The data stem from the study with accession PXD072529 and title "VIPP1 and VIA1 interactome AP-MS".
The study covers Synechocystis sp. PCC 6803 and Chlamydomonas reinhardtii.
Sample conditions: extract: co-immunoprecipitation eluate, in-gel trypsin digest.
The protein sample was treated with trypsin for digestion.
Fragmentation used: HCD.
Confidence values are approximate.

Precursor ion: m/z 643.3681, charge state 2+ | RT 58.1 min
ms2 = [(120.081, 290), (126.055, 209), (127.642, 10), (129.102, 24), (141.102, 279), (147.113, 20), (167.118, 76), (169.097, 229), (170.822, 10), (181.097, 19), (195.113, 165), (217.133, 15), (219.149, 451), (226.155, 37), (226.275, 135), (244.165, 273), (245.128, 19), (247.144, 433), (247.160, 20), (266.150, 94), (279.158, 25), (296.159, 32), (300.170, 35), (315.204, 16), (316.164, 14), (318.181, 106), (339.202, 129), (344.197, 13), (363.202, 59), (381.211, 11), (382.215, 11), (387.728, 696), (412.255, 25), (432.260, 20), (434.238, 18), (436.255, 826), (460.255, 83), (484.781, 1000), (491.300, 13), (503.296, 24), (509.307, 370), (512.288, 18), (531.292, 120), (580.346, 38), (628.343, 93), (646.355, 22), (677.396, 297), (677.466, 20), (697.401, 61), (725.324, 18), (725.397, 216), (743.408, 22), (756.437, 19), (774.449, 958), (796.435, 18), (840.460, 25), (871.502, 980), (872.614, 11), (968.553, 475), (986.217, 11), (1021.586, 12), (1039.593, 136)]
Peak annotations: 147.113 = y1 +K | 244.165 = y2 +P | 315.204 = y3 +A | 412.255 = y4 +P | 509.307 = y5 +P | 580.346 = y6 +A | 677.396 = y7 +P | 339.202 = y7²⁺ | 774.449 = y8 +P | 387.728 = y8²⁺ | 871.502 = y9 +P | 436.255 = y9²⁺ | 968.553 = y10 +P | 484.781 = y10²⁺ | 1039.593 = y11 +A | 247.144 = b2 +FV | 318.181 = b3 +A | 512.288 = b5 +PP | 129.102 = y1-H2O | 226.155 = y2-H2O | 300.170 = b3-H2O | 219.149 = a2 | 141.102 = int(AP-CO) | 167.118 = int(PP-CO) | 169.097 = int(AP) | 195.113 = int(PP) | 266.150 = int(APP) | 363.202 = int(APPP) | 434.238 = int(PAPPA) | 460.255 = int(PPPPA) | 531.292 = int(PPAPPA) | 120.081 = immonium F
Proposed peptide: FVAPPPPAPPAPK - 99%
PTMs: none; Formula: C64H96N14O14; Calculated mass: 1284.7230 Da; Cleavages seen: 11 of 12; Species: Chlamydomonas reinhardtii; Precursor neutral mass: 1284.722 Da